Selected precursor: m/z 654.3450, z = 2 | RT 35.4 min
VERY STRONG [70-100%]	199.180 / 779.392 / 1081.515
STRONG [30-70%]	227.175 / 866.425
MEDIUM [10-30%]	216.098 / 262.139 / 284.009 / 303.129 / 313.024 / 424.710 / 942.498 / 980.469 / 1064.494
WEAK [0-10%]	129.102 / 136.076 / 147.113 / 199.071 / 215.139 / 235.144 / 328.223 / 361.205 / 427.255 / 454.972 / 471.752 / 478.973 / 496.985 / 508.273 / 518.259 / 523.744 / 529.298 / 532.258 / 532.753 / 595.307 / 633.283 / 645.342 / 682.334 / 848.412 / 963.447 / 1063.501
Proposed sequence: LITNSPSSFVDK
Assignment confidence: secure, 99%
Precursor mass error: -1.1 ppm
Bond coverage: 10 of 11
Protein's organism: Homo sapiens
Precursor neutral mass: 1306.675 Da
Order not shown by the fragments: none
What each peak is:
| m/z | ion |
|---|---|
| 129.102 | y1-H2O |
| 147.113 | y1 |
| 199.180 | a2 |
| 215.139 | int IT |
| 216.098 | int TN |
| 227.175 | b2 |
| 262.139 | y2 |
| 303.129 | int TNS |
| 328.223 | b3 |
| 361.205 | y3 |
| 424.710 | y8-H2O(2+) |
| 508.273 | y4 |
| 518.259 | int PSSFV |
| 529.298 | b5 |
| 532.258 | y10-H2O(2+) |
| 532.753 | y10-NH3(2+) |
| 595.307 | y5 |
| 633.283 | int PSSFVD |
| 645.342 | precursor-H2O(2+) |
| 682.334 | y6 |
| 779.392 | y7 |
| 848.412 | y8-H2O |
| 866.425 | y8 |
| 963.447 | y9-NH3 |
| 980.469 | y9 |
| 1063.501 | y10-H2O |
| 1064.494 | y10-NH3 |
| 1081.515 | y10 |

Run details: Organism of origin: Homo sapiens. The fragments were produced by HCD.